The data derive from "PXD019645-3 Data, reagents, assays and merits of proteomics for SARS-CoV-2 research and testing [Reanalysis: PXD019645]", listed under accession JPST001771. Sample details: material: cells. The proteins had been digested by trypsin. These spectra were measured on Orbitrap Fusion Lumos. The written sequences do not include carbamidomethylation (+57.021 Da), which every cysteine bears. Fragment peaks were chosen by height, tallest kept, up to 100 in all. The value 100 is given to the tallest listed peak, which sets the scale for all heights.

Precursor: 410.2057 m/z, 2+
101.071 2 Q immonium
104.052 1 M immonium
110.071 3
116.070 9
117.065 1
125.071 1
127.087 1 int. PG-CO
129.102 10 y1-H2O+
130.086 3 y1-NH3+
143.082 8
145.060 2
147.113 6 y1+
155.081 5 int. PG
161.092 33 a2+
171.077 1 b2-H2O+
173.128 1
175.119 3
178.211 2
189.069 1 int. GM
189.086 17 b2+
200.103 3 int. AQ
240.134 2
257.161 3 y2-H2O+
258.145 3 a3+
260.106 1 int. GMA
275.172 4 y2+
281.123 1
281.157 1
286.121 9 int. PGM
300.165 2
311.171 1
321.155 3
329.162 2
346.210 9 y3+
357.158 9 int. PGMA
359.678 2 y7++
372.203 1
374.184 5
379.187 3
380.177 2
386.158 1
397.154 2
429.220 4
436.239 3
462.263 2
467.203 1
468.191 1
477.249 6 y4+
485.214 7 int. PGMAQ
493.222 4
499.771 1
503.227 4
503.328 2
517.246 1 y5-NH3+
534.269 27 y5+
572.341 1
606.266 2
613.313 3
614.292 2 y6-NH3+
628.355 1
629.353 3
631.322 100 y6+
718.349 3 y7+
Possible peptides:
1) TSPGMAQK [very strong, 99%]
Modifications: none
Molecular formula: C33H58N10O12S
Monoisotopic mass: 818.3956 Da
Stretches of unproven order: none